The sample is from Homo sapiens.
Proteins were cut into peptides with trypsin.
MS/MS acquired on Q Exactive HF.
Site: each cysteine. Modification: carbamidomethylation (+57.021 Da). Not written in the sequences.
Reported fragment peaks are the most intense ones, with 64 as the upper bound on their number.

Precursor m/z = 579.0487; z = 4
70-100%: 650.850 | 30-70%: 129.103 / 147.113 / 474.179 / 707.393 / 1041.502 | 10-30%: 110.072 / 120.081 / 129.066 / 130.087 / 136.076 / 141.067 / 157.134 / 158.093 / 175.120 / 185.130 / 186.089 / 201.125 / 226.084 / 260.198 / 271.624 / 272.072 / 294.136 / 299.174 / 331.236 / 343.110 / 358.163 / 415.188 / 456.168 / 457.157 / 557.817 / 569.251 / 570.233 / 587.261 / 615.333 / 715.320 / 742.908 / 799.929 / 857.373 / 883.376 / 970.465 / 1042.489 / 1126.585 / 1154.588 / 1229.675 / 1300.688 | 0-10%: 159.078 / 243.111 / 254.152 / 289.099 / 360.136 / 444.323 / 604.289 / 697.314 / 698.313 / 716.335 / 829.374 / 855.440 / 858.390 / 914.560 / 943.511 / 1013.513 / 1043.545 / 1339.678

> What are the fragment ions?
y1-H2O 129.103, y1-NH3 130.087, y1 147.113, int AI-CO 157.134, int AN-CO 158.093, int AI 185.130, int AN 186.089, int QN 243.111, y2 260.198, b2-NH3 272.072, b2 289.099, int ANL 299.174, y3 331.236, b3-NH3 343.110, b3 360.136, y4 444.323, b4-H2O 456.168, b4-NH3 457.157, b4 474.179, y10 2+ 557.817, b5-H2O 569.251, b5-NH3 570.233, b5 587.261, y11 2+ 615.333, y12 2+ 650.850, b6-H2O 697.314, y13 2+ 707.393, b6 715.320, y14 2+ 742.908, y15 2+ 799.929, b7 829.374, y16-NH3 2+ 855.440, b8-NH3 883.376, y8 914.560, y11 1229.675, y12 1300.688

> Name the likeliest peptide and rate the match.
#1 QCANLQNAIADAEQRGELALK [high]

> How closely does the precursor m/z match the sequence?
The theoretical m/z is 579.0458, which gives an error of +4.9 ppm.

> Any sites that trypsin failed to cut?
1, C-terminal to R15.